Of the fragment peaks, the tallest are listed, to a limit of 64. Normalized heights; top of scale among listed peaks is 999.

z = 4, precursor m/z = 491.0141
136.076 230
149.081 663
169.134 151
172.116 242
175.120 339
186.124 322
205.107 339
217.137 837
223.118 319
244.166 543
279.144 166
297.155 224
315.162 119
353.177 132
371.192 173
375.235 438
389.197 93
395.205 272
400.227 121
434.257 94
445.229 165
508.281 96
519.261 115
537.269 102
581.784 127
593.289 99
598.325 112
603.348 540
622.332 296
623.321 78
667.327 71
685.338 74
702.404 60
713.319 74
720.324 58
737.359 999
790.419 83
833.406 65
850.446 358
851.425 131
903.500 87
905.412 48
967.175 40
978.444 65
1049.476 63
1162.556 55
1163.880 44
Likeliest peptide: KEFSENKDIAPVIDVTR (90%)
Modifications: none
Monoisotopic mass: 1960.0266 Da
Precursor error: +0.4 ppm
Matched intensity: 19%
Bonds covered: 6 of 16
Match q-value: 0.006
Identified fragments:
175.120  y1
375.235  y3
400.227  y7(2+)
537.269  b9-18(2+)
581.784  b10(2+)
603.348  y5
702.404  y6
978.444  b8
1162.556  b10
Likely interfering peptide: NVTDHINIESISK (3+), giving b3 315.162, y4 434.257, y7 790.419, y8 903.500

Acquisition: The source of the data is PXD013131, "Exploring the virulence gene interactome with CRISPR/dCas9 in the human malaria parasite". Biological source: Plasmodium falciparum 3D7. Digestion protease: trypsin. Fragmentation: HCD; instrument: Q Exactive HF-X.